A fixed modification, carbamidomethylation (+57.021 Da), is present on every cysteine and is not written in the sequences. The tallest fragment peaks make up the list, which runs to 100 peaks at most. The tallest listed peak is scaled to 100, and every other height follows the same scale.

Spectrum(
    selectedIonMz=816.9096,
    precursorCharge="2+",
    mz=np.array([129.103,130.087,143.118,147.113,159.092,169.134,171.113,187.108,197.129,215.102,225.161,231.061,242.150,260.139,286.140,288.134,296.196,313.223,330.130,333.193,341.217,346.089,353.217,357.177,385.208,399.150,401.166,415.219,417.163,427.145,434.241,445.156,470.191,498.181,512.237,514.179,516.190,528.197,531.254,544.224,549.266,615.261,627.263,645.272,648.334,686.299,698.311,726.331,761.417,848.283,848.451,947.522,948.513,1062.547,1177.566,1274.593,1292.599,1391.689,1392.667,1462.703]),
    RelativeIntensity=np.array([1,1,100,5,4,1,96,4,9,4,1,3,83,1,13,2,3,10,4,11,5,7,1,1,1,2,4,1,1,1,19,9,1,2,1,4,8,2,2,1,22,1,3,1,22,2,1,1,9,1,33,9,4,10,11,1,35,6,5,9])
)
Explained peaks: y1 147.113 | y2 333.193 | y3 434.241 | y4 549.266 | y5 648.334 | y6 761.417 | y7 848.451 | y8 947.522 | y9 1062.547 | y10 1177.566 | y11 1292.599 | y13 1462.703 | b2 171.113 | b3 242.150 | b4 341.217 | b7 686.299 | y1-H2O 129.103 | y1-NH3 130.087 | y4-H2O 531.254 | y11-H2O 1274.593 | a2 143.118 | a4 313.223 | internal VS 187.108 | internal VD 215.102 | internal DD 231.061 | internal TW-CO 260.139 | internal AVD 286.140 | internal TW 288.134 | internal VDD 330.130 | internal DDD 346.089 | internal VAVD 385.208 | internal AVDD 401.166 | internal DVSI 415.219 | internal DDVS 417.163 | internal VDDD 445.156 | immonium W 159.092
Top candidate: AVAVDDDVSIVDTWK (high)
Elemental formula: C72H113N17O26
Theoretical neutral mass: 1631.8043 Da
Precursor mass error: +0.2 ppm
Matched intensity: 90%
Bonds covered: 13 of 14
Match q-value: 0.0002
Order not shown by the fragments: A1-V2

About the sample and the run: Sample organism: Verticillium dahliae JR2. Sample details: strain: JR2; material: mycelium; medium: potato dextrose medium; time: 5 days growth; extract: GFP-Trap pull-down eluate. The proteins were cleaved with trypsin. Instrument used: Q Exactive HF. Charge deconvolution was applied to those fragments whose charge was readable.